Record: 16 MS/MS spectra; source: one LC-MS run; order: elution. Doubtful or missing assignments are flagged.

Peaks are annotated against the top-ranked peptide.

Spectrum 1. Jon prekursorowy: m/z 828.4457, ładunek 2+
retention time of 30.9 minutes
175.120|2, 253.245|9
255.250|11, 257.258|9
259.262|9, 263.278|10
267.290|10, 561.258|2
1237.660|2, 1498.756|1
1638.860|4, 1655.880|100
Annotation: 175.120 = y1; 561.258 = y4; 1655.880 = prec
Putative peptide: (+304.21)-DK(+304.21)QDEEQR
Estimated probability: 90%
Modifications: a TMTpro tag on the N-terminus and a TMTpro tag on K2
Formula: C56[13C]14H116N16[15N]4O25
Matched intensity: 62%
Cleavages seen: 2 of 7
Order taken from the database: D1-D4, E5-Q7

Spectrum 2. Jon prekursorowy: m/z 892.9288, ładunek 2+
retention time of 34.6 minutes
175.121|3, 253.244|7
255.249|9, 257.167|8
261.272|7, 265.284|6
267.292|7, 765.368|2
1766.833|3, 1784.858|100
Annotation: 175.121 = y1; 765.368 = y7; 1784.858 = prec
Putative peptide: (+304.21)-AQGQESDSSETSVR
Estimated probability: 60%

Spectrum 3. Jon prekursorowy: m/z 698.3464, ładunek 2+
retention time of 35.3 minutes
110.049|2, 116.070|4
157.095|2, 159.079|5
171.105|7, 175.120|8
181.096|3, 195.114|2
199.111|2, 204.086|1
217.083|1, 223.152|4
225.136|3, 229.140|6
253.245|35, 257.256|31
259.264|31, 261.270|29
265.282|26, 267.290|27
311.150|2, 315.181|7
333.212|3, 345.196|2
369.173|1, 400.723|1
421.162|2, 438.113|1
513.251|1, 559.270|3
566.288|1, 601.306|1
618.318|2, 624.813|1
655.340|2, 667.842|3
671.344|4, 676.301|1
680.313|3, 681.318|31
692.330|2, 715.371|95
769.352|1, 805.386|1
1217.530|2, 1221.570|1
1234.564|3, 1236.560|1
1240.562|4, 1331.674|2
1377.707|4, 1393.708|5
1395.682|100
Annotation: 175.120 = y1; 618.318 = y6; 715.371 = y7; 566.288 = b2; 681.318 = b3; 1221.570 = b9; 1395.682 = prec
Putative peptide: (+304.21)-TC(+57.02)DPPTSASR
Estimated probability: 90%
Modifications: a TMTpro tag on the N-terminus and carbamidomethylation on C2
Formula: C50[13C]7H95N15[15N]2O21S
Matched intensity: 46%
Cleavages seen: 4 of 9
Order taken from the database: T1-C2, P5-S9

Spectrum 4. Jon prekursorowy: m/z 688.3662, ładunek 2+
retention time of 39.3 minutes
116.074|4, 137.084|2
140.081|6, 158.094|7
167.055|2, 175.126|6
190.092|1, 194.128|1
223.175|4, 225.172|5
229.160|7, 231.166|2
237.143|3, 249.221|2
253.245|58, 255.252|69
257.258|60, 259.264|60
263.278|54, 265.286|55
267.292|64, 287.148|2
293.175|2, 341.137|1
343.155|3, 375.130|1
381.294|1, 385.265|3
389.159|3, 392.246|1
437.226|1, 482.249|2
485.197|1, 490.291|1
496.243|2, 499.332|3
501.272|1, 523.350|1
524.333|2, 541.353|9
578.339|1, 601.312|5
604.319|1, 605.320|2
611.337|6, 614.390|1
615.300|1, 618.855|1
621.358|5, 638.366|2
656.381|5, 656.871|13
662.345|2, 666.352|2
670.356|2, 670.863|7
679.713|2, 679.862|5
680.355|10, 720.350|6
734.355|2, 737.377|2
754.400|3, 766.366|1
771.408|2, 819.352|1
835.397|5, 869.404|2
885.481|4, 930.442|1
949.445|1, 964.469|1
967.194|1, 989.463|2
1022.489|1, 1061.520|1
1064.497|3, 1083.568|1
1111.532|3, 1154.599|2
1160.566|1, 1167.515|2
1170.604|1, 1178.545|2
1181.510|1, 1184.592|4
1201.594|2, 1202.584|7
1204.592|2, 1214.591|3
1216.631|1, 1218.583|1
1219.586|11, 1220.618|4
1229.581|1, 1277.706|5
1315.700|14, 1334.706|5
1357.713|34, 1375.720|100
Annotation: 541.353 = y4; 656.381 = y5; 771.408 = y6; 490.291 = b2; 605.320 = b3; 720.350 = b4; 496.243 = b6²⁺; 1201.594 = b8; 601.312 = b8²⁺; 158.094 = y1-NH3; 524.333 = y4-NH3; 638.366 = y5-H2O; 869.404 = y7-NH3; 1184.592 = b8-NH3; 679.862 = prec-NH3²⁺; 1375.720 = prec
Putative peptide: (+304.21)-NADDDRIPR
Estimated probability: 90%
Modifications: a TMTpro tag on the N-terminus
Formula: C50[13C]7H95N17[15N]2O20
Matched intensity: 19%
Cleavages seen: 6 of 8
Source protein: Eukaryotic translation initiation factor 3 subunit A (EIF3A, A0A061IEX0)
Order taken from the database: N1-A2, I7-P8

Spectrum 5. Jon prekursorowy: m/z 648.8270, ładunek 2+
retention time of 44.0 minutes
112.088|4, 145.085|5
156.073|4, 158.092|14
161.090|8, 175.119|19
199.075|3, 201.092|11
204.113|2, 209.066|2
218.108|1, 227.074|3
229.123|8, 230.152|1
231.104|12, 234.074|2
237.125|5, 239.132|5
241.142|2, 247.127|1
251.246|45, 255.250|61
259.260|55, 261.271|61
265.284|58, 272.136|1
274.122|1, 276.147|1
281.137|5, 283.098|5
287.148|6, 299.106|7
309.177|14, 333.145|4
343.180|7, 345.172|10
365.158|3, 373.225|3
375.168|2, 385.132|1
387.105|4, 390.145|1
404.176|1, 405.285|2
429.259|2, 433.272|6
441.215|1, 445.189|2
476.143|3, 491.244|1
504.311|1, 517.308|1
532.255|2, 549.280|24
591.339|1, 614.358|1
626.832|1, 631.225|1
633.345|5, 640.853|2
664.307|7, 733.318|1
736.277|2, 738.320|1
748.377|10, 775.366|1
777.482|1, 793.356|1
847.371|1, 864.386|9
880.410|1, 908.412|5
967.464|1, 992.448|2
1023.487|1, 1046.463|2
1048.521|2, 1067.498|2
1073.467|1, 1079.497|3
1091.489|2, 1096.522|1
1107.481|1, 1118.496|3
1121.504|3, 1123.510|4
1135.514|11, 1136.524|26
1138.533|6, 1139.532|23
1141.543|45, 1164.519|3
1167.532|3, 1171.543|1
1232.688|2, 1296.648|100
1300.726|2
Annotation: 175.119 = y1; 549.280 = y4; 664.307 = y5; 793.356 = y6; 864.386 = y7; 433.272 = b1; 504.311 = b2; 633.345 = b3; 748.377 = b4; 908.412 = b5; 158.092 = y1-NH3; 532.255 = y4-NH3; 880.410 = a5; 1296.648 = prec; 112.088 = imm R-NH3
Putative peptide: (+304.21)-QAEDC(+57.02)ITR
Estimated probability: 90%
Modifications: a TMTpro tag on the N-terminus and carbamidomethylation on C5
Formula: C46[13C]7H90N14[15N]2O19S
Matched intensity: 26%
Cleavages seen: 6 of 7
Order taken from the database: I6-T7

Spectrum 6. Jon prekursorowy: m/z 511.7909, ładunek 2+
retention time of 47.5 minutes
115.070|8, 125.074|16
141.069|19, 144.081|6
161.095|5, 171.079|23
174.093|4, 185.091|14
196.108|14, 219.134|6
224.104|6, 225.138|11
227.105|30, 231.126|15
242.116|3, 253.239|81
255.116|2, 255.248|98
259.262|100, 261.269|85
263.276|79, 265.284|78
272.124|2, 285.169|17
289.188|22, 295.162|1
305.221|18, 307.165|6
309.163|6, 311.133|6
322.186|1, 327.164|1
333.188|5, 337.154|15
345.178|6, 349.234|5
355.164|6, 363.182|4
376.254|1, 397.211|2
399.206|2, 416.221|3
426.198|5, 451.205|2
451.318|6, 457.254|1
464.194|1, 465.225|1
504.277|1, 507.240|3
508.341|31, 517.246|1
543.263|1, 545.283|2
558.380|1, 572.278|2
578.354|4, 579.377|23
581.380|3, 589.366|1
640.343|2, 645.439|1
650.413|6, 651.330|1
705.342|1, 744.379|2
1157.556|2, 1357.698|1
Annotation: 451.318 = y1; 508.341 = y2; 579.377 = y3; 650.413 = y4; 185.091 = b2; 272.124 = b3; 355.164 = b4-H2O; 426.198 = b5-H2O
Putative peptide: (+42.01)-AASTAAGK(+304.21)
Estimated probability: 90%
Modifications: acetylation on the N-terminus and a TMTpro tag on K8
Formula: C37[13C]7H76N10[15N]2O15
Matched intensity: 10%
Cleavages seen: 6 of 7
Source protein: Crooked neck-like protein 1 (Crnkl1, G3GVV2)
Order taken from the database: A1-A2

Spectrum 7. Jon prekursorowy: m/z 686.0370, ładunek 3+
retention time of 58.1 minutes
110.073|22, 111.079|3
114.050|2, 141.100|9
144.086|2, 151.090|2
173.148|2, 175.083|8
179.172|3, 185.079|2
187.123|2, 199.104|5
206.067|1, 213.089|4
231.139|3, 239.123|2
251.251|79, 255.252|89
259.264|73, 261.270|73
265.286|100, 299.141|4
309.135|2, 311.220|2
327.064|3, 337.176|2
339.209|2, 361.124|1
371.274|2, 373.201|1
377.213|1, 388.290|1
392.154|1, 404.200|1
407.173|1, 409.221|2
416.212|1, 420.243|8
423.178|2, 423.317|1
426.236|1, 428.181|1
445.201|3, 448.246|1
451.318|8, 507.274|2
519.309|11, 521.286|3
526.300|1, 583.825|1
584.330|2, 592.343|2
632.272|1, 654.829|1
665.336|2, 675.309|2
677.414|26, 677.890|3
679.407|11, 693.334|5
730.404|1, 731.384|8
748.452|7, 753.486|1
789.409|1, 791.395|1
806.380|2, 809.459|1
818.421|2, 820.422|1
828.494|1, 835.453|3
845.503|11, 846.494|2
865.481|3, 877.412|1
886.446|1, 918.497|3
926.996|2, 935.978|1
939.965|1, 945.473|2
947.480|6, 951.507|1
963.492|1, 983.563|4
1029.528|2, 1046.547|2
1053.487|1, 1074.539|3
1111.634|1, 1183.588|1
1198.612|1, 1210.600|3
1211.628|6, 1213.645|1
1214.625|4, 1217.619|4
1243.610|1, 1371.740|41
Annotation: 451.318 = y1; 677.414 = y3; 339.209 = y3²⁺; 748.452 = y4; 845.503 = y5; 420.243 = b1; 519.309 = b2; 731.384 = b4; 818.421 = b5; 1074.539 = b7; 654.829 = b9²⁺; 1046.547 = a7; 110.073 = imm H
Putative peptide: (+304.21)-DVPDSQQHPAPEK(+304.21)
Estimated probability: 90%
Modifications: a TMTpro tag on the N-terminus and a TMTpro tag on K13
Formula: C77[13C]14H144N20[15N]4O29
Matched intensity: 15%
Cleavages seen: 9 of 12
Order taken from the database: P3-D4, P11-E12

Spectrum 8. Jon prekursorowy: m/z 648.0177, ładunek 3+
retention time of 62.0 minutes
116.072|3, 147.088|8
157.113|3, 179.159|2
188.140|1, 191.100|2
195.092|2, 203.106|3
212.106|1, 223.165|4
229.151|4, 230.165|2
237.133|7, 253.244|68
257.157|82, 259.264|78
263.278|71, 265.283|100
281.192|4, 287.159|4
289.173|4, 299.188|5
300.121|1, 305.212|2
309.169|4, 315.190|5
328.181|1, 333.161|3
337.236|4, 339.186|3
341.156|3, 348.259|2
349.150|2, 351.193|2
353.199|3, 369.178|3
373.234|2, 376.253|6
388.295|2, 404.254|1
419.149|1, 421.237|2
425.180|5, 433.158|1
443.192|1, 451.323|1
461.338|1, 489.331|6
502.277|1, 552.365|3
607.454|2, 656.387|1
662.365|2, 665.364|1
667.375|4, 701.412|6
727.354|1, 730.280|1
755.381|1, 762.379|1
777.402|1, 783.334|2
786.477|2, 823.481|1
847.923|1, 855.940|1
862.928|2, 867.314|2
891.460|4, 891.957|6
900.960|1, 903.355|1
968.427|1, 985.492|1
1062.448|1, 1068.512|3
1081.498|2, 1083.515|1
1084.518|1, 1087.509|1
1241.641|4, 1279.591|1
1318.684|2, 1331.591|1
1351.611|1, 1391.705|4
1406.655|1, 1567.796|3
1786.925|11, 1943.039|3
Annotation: 451.323 = y1; 552.365 = y2; 823.481 = y4; 1241.641 = y8; 727.354 = y10²⁺; 376.253 = b1; 489.331 = b2; 701.412 = b4; 348.259 = a1; 461.338 = a2; 305.212 = whole tag
Putative peptide: (+304.21)-ALPDSSEDRDTK(+304.21)
Estimated probability: 90%
Modifications: a TMTpro tag on the N-terminus and a TMTpro tag on K12
Formula: C69[13C]14H138N18[15N]4O30
Matched intensity: 5%
Cleavages seen: 6 of 11
Order taken from the database: P3-D4, S5-D8, R9-D10

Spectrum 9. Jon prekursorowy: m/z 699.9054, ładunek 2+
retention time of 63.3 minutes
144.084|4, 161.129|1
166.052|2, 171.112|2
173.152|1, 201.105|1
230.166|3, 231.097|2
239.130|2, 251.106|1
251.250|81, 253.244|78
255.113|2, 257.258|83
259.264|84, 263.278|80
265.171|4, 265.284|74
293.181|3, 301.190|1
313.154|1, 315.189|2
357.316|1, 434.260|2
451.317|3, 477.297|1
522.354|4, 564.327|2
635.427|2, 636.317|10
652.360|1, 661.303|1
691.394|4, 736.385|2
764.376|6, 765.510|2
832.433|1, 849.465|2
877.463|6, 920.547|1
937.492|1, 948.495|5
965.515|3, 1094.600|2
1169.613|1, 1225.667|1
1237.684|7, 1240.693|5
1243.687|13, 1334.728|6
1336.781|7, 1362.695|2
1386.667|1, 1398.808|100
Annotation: 451.317 = y1; 522.354 = y2; 434.260 = b1; 636.317 = b3; 764.376 = b4; 877.463 = b5; 948.495 = b6; 736.385 = a4; 849.465 = a5; 691.394 = prec-NH3²⁺; 1398.808 = prec
Putative peptide: (+304.21)-ESDQLAK(+304.21)
Estimated probability: 90%
Modifications: a TMTpro tag on the N-terminus and a TMTpro tag on K7
Formula: C48[13C]14H105N11[15N]4O20
Matched intensity: 20%
Cleavages seen: 5 of 6
Order taken from the database: S2-D3

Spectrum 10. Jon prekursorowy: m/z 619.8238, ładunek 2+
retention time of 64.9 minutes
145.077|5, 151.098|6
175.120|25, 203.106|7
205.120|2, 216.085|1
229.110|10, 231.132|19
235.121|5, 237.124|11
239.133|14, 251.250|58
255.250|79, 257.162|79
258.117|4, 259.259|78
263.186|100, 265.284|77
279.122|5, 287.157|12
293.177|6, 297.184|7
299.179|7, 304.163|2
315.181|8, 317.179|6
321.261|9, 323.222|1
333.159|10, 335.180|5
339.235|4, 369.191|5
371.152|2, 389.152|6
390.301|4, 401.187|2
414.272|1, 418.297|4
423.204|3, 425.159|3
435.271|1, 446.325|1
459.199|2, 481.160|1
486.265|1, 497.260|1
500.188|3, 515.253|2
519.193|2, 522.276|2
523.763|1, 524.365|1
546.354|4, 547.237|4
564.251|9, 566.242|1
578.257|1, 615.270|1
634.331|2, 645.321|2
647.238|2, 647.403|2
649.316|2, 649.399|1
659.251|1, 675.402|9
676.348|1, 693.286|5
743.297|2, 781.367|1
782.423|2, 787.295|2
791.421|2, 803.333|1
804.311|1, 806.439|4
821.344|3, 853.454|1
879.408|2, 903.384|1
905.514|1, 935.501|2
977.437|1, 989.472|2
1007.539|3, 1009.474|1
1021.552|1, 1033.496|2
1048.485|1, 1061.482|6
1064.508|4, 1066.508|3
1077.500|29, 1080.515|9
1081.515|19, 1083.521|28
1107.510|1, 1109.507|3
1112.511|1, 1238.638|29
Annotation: 175.120 = y1; 304.163 = y2; 564.251 = y4; 693.286 = y5; 821.344 = y6; 418.297 = b1; 546.354 = b2; 675.402 = b3; 806.439 = b4; 935.501 = b5; 1064.508 = b6; 803.333 = y6-H2O; 804.311 = y6-NH3; 390.301 = a1; 647.403 = a3; 1238.638 = prec
Putative peptide: (+304.21)-IQEMEER
Estimated probability: 90%
Modifications: a TMTpro tag on the N-terminus
Formula: C45[13C]7H88N12[15N]2O18S
Matched intensity: 12%
Cleavages seen: 6 of 6
Order taken from the database: none

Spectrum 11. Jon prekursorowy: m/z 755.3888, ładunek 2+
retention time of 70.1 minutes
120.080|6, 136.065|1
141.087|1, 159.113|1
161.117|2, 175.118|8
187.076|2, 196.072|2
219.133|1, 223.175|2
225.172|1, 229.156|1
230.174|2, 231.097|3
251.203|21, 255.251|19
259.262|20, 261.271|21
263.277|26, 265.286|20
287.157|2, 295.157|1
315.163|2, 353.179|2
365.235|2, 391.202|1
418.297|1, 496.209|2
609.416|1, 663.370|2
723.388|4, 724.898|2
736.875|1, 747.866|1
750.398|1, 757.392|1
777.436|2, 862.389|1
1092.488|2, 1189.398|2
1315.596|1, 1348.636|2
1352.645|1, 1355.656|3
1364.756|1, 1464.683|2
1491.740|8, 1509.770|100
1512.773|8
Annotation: 175.118 = y1; 862.389 = y7; 1092.488 = y9; 418.297 = b1; 777.436 = b4; 1509.770 = prec
Putative peptide: (+304.21)-ITEEVQDTDR
Estimated probability: 90%
Modifications: a TMTpro tag on the N-terminus
Formula: C56[13C]7H105N15[15N]2O25
Matched intensity: 35%
Cleavages seen: 4 of 9
Order taken from the database: T2-E3, V5-D9

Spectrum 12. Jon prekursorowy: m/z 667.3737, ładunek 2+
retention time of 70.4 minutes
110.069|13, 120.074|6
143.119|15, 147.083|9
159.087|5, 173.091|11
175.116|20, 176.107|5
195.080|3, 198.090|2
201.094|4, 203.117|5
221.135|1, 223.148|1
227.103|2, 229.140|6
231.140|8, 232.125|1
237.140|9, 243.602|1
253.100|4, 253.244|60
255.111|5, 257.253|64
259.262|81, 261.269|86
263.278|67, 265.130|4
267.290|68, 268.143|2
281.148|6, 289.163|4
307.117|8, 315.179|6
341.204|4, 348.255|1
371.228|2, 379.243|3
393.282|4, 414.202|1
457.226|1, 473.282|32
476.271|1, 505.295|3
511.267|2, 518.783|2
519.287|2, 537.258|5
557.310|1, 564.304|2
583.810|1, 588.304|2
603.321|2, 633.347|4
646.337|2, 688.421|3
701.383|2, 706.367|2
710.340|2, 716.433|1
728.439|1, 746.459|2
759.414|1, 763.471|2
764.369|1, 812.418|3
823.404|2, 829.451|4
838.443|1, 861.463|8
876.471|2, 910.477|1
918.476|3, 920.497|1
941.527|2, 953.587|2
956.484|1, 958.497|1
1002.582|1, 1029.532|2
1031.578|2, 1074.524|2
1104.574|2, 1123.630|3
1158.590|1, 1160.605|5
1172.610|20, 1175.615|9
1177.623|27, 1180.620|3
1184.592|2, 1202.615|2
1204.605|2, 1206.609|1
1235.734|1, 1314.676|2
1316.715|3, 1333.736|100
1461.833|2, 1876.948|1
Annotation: 175.116 = y1; 473.282 = y4; 588.304 = y5; 701.383 = y6; 829.451 = y7; 958.497 = y8; 505.295 = b2; 633.347 = b3; 861.463 = b5; 918.476 = b6; 1031.578 = b7; 812.418 = y7-NH3; 728.439 = b4-H2O; 348.255 = a1; 1333.736 = prec
Putative peptide: (+304.21)-AEQLDGLQR
Estimated probability: 90%
Modifications: a TMTpro tag on the N-terminus
Formula: C50[13C]7H97N15[15N]2O19
Matched intensity: 20%
Cleavages seen: 8 of 8
Order taken from the database: none

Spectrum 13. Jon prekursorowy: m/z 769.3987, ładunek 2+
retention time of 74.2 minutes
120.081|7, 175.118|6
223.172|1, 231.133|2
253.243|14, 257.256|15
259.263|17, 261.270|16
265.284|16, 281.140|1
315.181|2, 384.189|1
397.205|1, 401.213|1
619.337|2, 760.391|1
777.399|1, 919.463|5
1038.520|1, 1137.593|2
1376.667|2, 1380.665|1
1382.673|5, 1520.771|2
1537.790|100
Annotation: 175.118 = y1; 401.213 = y3; 919.463 = y8; 619.337 = b3; 777.399 = b5; 1038.520 = b7; 1137.593 = b8; 384.189 = y3-NH3; 760.391 = prec-H2O²⁺; 1537.790 = prec; 120.081 = imm F
Putative peptide: (+304.21)-AQDASFNVPER
Estimated probability: 90%
Modifications: a TMTpro tag on the N-terminus
Formula: C60[13C]7H105N17[15N]2O22
Matched intensity: 57%
Cleavages seen: 5 of 10
Order taken from the database: A1-D3, A4-S5, F6-N7, P9-E10

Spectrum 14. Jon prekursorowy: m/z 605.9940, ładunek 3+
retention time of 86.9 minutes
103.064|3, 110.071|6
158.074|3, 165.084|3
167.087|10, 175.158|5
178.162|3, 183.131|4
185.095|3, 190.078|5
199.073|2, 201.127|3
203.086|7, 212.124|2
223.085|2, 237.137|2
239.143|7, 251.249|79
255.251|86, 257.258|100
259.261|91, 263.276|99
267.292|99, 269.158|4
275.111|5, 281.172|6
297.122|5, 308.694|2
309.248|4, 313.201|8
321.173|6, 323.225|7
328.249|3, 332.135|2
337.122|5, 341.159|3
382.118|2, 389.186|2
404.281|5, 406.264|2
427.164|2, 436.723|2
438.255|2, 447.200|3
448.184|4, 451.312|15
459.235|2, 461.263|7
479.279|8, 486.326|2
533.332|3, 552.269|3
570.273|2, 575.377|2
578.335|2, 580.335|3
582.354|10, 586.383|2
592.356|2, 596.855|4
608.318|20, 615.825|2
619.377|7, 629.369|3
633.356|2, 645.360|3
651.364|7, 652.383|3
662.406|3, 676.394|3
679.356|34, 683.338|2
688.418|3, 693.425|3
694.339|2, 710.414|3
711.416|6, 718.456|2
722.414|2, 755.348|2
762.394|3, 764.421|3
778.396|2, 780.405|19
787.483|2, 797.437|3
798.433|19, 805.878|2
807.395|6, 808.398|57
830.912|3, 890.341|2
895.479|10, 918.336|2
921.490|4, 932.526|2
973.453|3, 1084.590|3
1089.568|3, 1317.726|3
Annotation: 451.312 = y1; 582.354 = y2; 711.416 = y3; 798.433 = y4; 895.479 = y5; 479.279 = b2; 608.318 = b3; 679.356 = b4; 808.398 = b5; 921.490 = b6; 461.263 = b2-H2O; 580.335 = a3; 651.364 = a4; 780.405 = a5
Putative peptide: (+304.21)-SSEAEIPSEMK(+304.21)
Estimated probability: 99%
Modifications: a TMTpro tag on the N-terminus and a TMTpro tag on K11
Formula: C65[13C]14H132N14[15N]4O27S
Matched intensity: 21%
Cleavages seen: 9 of 10
Order taken from the database: S1-S2

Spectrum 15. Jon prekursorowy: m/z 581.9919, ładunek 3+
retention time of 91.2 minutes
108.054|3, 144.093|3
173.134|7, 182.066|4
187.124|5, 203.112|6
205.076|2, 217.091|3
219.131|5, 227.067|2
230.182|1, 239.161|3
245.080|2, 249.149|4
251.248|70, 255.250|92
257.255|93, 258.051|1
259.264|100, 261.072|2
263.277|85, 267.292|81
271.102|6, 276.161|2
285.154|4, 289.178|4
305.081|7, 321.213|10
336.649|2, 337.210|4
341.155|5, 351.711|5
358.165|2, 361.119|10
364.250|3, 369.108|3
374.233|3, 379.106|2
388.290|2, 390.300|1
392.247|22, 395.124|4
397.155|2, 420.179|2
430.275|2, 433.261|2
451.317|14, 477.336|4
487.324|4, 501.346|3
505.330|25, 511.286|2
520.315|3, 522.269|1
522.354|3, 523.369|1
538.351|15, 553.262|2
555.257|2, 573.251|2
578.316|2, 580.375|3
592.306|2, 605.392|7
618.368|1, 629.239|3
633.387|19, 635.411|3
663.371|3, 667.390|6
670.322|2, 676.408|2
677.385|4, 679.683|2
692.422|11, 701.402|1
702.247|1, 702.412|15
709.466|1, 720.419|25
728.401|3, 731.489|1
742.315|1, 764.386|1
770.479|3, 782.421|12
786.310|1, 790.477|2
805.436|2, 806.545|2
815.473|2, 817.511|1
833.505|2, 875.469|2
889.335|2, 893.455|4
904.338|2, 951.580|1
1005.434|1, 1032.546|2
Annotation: 451.317 = y1; 538.351 = y2; 667.390 = y3; 782.421 = y4; 392.247 = b1; 505.330 = b2; 633.387 = b3; 720.419 = b4; 833.505 = b5; 893.455 = y5-H2O; 487.324 = b2-H2O; 702.412 = b4-H2O; 364.250 = a1; 477.336 = a2; 605.392 = a3; 692.422 = a4
Putative peptide: (+304.21)-SIQSLEDESK(+304.21)
Estimated probability: 99%
Modifications: a TMTpro tag on the N-terminus and a TMTpro tag on K10
Formula: C62[13C]14H128N14[15N]4O27
Matched intensity: 20%
Cleavages seen: 9 of 9
Order taken from the database: none

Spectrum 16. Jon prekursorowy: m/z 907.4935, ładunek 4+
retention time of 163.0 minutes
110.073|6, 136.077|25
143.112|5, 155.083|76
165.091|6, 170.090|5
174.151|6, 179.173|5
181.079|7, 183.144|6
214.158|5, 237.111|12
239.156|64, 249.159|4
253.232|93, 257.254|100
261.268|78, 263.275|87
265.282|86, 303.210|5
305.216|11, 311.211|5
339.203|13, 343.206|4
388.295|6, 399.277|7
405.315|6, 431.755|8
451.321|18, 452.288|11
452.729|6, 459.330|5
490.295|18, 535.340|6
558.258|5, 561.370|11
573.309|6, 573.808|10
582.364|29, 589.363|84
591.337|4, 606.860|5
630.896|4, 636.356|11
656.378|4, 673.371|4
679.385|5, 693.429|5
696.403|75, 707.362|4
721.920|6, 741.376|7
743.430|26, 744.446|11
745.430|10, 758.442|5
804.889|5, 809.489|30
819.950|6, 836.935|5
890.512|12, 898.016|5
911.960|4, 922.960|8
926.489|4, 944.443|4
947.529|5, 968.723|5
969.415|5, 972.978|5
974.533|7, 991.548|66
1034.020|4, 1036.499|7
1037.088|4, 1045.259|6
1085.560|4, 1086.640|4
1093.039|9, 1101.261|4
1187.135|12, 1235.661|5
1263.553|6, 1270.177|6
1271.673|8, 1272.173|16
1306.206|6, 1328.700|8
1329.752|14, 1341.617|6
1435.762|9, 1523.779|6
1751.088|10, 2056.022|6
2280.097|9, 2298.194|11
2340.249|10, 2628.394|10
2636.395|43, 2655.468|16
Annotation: 451.321 = y1; 582.364 = y2; 696.403 = y3; 809.489 = y4; 836.935 = y11²⁺; 922.960 = y13²⁺; 2298.194 = y17; 1270.177 = y20²⁺; 2636.395 = y21; 490.295 = b2; 589.363 = b3; 743.430 = b5; 890.512 = b6; 991.548 = b7; 1329.752 = b11; 1271.673 = b22²⁺; 679.385 = y3-NH3; 974.533 = b7-NH3; 561.370 = a3; 339.203 = internal-PGLA; 452.288 = internal-PGLAI; 136.077 = imm Y; 305.216 = whole tag; 1272.173 = b22²⁺+i
Putative peptide: (+304.21)-GQVPGFTPGLAILQVGDRDDSNLYINMK(+304.21)
Estimated probability: 99%
Modifications: a TMTpro tag on the N-terminus and a TMTpro tag on K28
Formula: C149[13C]14H262N38[15N]4O48S
Matched intensity: 35%
Cleavages seen: 14 of 27
Order taken from the database: G1-Q2, P4-G5, G9-A11, I12-V15, G16-D17, R18-N22, L23-Y24

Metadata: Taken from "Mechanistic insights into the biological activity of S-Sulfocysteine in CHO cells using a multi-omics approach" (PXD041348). The sample is from Cricetulus griseus. Conditions of this sample: run type: fraction series; strain: CHO-K1 GS; material: cells; extract: tryptic peptides, high pH reversed-phase fraction; fraction: fraction 1. Proteolysis was carried out with trypsin. What were the spectra measured on? timsTOF Pro.